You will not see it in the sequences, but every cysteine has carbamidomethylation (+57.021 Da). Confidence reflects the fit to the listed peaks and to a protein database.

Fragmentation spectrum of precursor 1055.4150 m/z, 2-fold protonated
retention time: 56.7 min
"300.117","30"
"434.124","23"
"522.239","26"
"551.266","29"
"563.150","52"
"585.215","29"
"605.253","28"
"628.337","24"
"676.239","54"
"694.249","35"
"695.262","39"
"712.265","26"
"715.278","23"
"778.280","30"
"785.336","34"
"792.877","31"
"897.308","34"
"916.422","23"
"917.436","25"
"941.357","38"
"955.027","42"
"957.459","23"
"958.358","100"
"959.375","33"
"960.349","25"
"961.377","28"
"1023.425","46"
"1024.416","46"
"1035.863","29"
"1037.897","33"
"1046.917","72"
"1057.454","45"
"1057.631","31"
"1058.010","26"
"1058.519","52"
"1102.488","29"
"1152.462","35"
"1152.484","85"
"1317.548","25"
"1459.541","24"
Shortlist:
- CGTDM[Oxidation]ITYPNECTLCMK (0.60)
Neutral mass: 2108.815 Da
Fragment ions: 551.266 (y4); 563.150 (b5-H2O); 676.239 (b6-H2O); 694.249 (b6); 958.358 (b8); 1023.425 (prec-CH4SO^2); 1046.917 (prec-NH3^2); 1152.484 (y9)

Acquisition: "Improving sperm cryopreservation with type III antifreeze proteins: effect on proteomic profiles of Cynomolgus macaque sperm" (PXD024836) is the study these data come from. Sample details: organism: Macaca fascicularis; material: sperm. Enzymatic digestion was performed using trypsin. Data were collected on timsTOF Pro.